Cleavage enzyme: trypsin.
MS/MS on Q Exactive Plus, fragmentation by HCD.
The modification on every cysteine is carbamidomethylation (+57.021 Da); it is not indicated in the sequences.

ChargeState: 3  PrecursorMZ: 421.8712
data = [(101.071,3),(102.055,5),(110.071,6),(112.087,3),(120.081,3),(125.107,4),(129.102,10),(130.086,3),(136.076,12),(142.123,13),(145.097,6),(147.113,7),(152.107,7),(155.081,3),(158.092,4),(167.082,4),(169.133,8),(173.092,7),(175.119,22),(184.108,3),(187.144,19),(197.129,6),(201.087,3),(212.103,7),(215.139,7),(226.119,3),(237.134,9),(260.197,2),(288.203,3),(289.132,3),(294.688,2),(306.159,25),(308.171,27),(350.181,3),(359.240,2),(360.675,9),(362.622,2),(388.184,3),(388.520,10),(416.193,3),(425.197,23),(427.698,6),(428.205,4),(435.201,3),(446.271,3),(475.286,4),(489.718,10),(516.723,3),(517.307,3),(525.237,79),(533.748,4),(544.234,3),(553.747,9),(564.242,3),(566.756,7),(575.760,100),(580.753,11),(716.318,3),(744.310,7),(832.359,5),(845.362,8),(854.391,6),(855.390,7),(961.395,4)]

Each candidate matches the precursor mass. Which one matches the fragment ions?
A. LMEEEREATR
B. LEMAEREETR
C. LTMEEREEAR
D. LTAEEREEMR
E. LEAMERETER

The answer is LTAEEREEMR, option D.

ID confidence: confident, 99%
Labelled peaks:
| m/z | ion |
|---|---|
| 175.12 | y1+ |
| 306.16 | y2+ |
| 435.20 | y3+ |
| 564.24 | y4+ |
| 360.68 | y5++ |
| 425.20 | y6++ |
| 489.72 | y7++ |
| 525.24 | y8++ |
| 575.76 | y9++ |
| 215.14 | b2+ |
| 158.09 | y1-NH3+ |
| 289.13 | y2-NH3+ |
| 832.36 | y6-NH3+ |
| 961.40 | y7-NH3+ |
| 516.72 | y8-NH3++ |
| 566.76 | y9-H2O++ |
| 197.13 | b2-H2O+ |
| 187.14 | a2+ |
| 416.19 | precursor-NH3+++ |
| 145.10 | internal TA-CO |
| 155.08 | internal TA-H2O |
| 173.09 | internal TA |
| 201.09 | internal AE |
| 544.23 | internal EERE |
| 102.06 | imm E |
| 112.09 | imm R-NH3 |